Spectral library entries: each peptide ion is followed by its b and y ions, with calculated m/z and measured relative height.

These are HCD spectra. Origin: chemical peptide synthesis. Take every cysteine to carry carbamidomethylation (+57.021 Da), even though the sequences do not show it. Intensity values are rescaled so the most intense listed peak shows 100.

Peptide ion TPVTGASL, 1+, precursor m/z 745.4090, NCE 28
132.102   1 y1+
199.108   27 b2+
219.134   21 y2+
290.171   7 y3+
298.176   72 b3+
347.193   3 y4+
399.224   77 b4+
448.240   83 y5+
456.245   35 b5+
527.282   100 b6+
547.309   8 y6+
614.314   40 b7+
644.361   26 y7+

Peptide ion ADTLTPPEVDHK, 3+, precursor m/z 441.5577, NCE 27
142.589   1 y2++
147.113   5 y1+
187.071   32 b2+
249.637   3 y4++
284.172   28 y2+
288.119   15 b3+
362.685   11 y6++
399.199   8 y3+
401.203   3 b4+
411.211   100 y7++
461.735   32 y8++
498.267   15 y4+
502.251   4 b5+
518.277   1 y9++
568.801   2 y10++
599.304   1 b6+
626.314   1 y11++
627.310   13 y5+
724.362   57 y6+
821.415   61 y7+
922.463   16 y8+
924.467   1 b9+

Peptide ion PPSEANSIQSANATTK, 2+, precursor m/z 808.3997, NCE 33
147.113   50 y1+
195.113   14 b2+
248.160   100 y2+
282.145   21 b3+
349.208   80 y3+
411.187   55 b4+
420.245   39 y4+
482.225   37 b5+
534.288   33 y5+
596.267   25 b6+
605.325   23 y6+
683.299   35 b7+
692.357   62 y7+
759.873   94 y15++
796.384   58 b8+
820.416   59 y8+
924.442   50 b9+
933.500   29 y9+
1011.474   12 b10+
1020.532   36 y10+
1082.511   17 b11+
1134.575   33 y11+
1196.554   17 b12+
1205.612   23 y12+
1267.591   13 b13+
1334.655   8 y13+
1368.639   7 b14+
1421.687   24 y14+
1469.687   3 b15+
1518.740   20 y15+

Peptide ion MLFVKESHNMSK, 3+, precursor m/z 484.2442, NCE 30
147.113   15 y1+
234.145   22 y2+
245.132   38 b2+
308.647   2 y5++
352.163   6 y6++
365.185   8 y3+
392.200   8 b3+
416.685   2 y7++
479.228   20 y4+
480.732   69 y8++
530.266   49 y9++
543.774   5 b9++
603.800   100 y10++
616.287   10 y5+
652.810   1 b11++
660.342   50 y11++
703.319   29 y6+
832.362   47 y7+
960.457   45 y8+
1059.525   9 y9+

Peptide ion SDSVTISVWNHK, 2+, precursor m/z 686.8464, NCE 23
147.113   10 y1+
203.066   10 b2+
284.172   8 y2+
290.098   31 b3+
389.167   14 b4+
398.215   15 y3+
442.243   2 y7++
490.214   21 b5+
492.767   18 y8++
542.301   11 y9++
584.294   33 y4+
585.817   47 y10++
603.298   9 b6+
643.330   4 y11++
683.362   21 y5+
690.330   3 b7+
770.394   100 y6+
789.399   1 b8+
883.478   46 y7+
984.526   92 y8+
1083.595   8 y9+
1089.521   1 b10+
1170.627   6 y10+
1226.580   4 b11+

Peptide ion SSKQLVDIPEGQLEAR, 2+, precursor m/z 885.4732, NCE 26
175.119   2 y1+
246.156   5 y2+
303.166   7 b3+
375.199   2 y3+
431.225   14 b4+
488.283   1 y4+
544.309   17 b5+
643.377   20 b6+
673.363   8 y6+
758.404   16 b7+
798.441   13 y14++
802.405   1 y7+
871.488   35 b8+
899.458   100 y8+
1012.542   27 y9+
1127.569   50 y10+
1226.638   28 y11+
1339.722   16 y12+
1467.780   6 y13+

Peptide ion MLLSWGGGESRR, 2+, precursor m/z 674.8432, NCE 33
175.119   100 y1+
245.132   80 b2+
358.216   16 b3+
418.252   28 y3+
445.248   8 b4+
452.723   13 y8++
496.239   26 y9++
552.781   32 y10++
604.316   6 y5+
609.323   20 y11++
661.338   8 y6+
718.359   21 y7+
904.438   12 y8+
931.434   10 b9+
991.470   18 y9+
1104.554   12 y10+
1174.567   12 b11+

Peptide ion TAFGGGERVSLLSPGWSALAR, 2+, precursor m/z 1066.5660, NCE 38
173.092   23 b2+
175.119   100 y1+
359.240   10 y3+
517.309   11 y5+
756.936   23 y14++
776.369   14 b8+
857.463   55 y8+
906.989   13 y18++
944.495   47 y9+
1016.042   9 y20++
1057.579   56 y10+
1075.553   13 b11+
1170.663   14 y11+
1188.637   17 b12+
1257.695   39 y12+
1275.669   42 b13+
1356.763   16 y13+